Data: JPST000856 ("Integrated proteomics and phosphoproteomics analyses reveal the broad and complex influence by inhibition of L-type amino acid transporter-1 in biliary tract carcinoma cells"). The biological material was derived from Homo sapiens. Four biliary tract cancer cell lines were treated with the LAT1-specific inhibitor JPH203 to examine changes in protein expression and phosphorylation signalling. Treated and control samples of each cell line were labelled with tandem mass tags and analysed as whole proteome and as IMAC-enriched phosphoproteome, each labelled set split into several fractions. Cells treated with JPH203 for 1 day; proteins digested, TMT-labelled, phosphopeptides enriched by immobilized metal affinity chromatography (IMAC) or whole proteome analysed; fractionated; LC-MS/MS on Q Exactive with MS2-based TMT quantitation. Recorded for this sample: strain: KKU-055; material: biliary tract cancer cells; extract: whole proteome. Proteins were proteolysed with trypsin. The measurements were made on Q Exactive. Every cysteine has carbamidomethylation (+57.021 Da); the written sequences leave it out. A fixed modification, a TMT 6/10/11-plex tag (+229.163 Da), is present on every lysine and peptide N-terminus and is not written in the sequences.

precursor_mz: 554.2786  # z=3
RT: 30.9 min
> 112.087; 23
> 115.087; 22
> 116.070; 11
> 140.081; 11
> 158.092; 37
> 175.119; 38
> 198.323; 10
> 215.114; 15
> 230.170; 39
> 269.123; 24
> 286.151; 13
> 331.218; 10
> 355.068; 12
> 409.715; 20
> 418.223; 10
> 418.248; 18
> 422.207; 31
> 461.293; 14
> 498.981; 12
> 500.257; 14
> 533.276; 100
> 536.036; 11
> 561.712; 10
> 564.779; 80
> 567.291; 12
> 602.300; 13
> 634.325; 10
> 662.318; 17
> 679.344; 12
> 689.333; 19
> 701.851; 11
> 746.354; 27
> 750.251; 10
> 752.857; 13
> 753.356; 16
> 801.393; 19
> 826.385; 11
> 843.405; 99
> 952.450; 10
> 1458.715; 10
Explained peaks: 175.12 -> y1 +R, 602.30 -> y6, 689.33 -> y7 +S, 746.35 -> y8 +G, 843.41 -> y9 +P, 422.21 -> y9²⁺, 500.26 -> y10²⁺ +R, 564.78 -> y11²⁺ +E, 331.22 -> b1 +T, 418.25 -> b2 +S, 533.28 -> b3 +N[Deamidated], 662.32 -> b4 +E, 409.72 -> b5²⁺ +R, 158.09 -> y1-NH3, 215.11 -> y2-NH3, 826.39 -> y9-NH3, 801.39 -> b5-NH3, 634.33 -> a4, 286.15 -> int(ER), 112.09 -> imm. R-NH3, 230.17 -> intact tag
Peptide matches:
* TSN[Deamidated]ERPGSGQGQGR	confident
Formula: C62[13C]4H110N23[15N]O26 | Precursor mass error: +0.7 ppm | Explained intensity: 73% | Backbone bonds with an ion: 9 of 13 | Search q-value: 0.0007 | Protein match: Smad nuclear-interacting protein 1 (SNIP1, Q8TAD8) | Protein's organism: Homo sapiens | Precursor neutral mass: 1659.814 Da | Order taken from the database: G9-G13